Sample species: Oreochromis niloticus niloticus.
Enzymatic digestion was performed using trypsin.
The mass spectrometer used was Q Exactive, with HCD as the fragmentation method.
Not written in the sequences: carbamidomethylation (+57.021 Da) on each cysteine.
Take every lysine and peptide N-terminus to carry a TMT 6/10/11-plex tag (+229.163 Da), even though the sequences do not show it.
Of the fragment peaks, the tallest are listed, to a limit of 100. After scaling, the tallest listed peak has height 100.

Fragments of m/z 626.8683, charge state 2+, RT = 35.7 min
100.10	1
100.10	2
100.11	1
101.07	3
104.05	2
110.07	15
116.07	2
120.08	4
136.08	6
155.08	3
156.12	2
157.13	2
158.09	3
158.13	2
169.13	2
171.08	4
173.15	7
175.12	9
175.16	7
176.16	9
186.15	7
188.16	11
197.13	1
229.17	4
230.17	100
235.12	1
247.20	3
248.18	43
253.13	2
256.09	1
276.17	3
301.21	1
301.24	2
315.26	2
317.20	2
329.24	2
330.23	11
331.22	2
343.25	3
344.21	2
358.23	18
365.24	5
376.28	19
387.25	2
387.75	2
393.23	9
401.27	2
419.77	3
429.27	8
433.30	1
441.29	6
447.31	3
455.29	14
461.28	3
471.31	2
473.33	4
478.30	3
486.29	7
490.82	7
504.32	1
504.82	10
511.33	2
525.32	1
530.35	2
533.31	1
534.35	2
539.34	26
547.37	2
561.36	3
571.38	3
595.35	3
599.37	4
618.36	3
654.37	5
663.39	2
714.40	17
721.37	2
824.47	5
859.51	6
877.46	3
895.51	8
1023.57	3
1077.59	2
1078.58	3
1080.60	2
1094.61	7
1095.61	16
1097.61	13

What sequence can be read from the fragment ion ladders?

Precursor m/z = 626.8683, charge = 2+, neutral mass = 1251.722 Da.

y-ion ladder, read starting at the C-terminus, from H2O plus a proton (19.018):
y1 376.28: +357.26 = K(+229.16)
y2 539.34: +163.06 = Y
y3 654.37: +115.03 = D
y5 824.47: +170.10 = a gap that may be A + V, or G + L/I (this step gives no order)
y6 895.51: +71.04 = A
Subtract the last y ion from the whole peptide (MH+): 357.22 = Q with the terminal +229.16

Start at 1.007 (a proton) and follow the b series from the N-terminus:
b1 358.23: +357.22 = Q with the terminal +229.16
b2 429.27: +71.04 = A
b3 486.29: +57.02 = G
b4 599.37: +113.08 = L/I
b5 714.40: +115.03 = D
b6 877.46: +163.06 = Y
From the final b ion to the whole peptide (MH+ minus water): 357.26 = K(+229.16)

The assignment is QAGIDYK, and calculation gives its mass as 1251.723 Da. Telling L from I takes more than these masses.

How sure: high
Assigned peaks:
101.07: imm. Q
136.08: imm. Y
230.17: whole tag
330.23: a1
358.23: b1
376.28: y1
401.27: a2
429.27: b2
486.29: b3
539.34: y2
571.38: a4
599.37: b4
618.36: parent-NH3^2
654.37: y3
714.40: b5
824.47: y5
877.46: b6
895.51: y6